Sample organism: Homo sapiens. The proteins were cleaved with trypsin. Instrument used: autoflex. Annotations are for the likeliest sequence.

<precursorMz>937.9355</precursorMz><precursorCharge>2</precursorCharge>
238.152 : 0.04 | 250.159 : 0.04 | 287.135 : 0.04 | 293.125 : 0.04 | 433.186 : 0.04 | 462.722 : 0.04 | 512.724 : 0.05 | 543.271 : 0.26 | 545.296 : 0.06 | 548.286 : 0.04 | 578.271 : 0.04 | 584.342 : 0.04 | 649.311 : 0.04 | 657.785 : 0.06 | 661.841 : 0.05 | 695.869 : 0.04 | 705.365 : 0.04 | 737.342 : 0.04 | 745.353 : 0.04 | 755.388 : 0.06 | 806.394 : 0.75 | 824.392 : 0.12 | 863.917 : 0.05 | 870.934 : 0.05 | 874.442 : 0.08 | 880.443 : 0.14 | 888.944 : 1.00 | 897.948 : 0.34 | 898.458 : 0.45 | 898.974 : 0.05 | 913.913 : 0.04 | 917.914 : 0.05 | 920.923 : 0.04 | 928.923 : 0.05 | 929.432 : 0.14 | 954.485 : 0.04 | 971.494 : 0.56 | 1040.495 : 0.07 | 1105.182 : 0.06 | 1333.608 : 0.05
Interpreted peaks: 287.14: y2-NH3 | 543.27: b5 | 657.79: y11-H2O++ | 695.87: y12-H3PO4++ | 806.39: b8-H3PO4 | 863.92: y15-NH3++ | 874.44: y7 | 888.94: precursor-H3PO4++ | 928.92: precursor-H2O++ | 929.43: precursor-NH3++ | 954.49: y8-NH3 | 971.49: y8 | 1040.50: y9-H3PO4
Best match: MPSARPPS[Phospho]PPLSSWER (0.90)
Modified residues: phosphorylation on S8
Molecular formula: C79H124N23O26PS
Monoisotopic mass: 1873.8546 Da
Intensity explained: 60%
Backbone bonds with an ion: 3 of 15
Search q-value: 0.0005
Protein's organism: Homo sapiens
Observed mass: 1873.856 Da
Residues the ladder does not order: M1-R5, P6-S8, P10-R16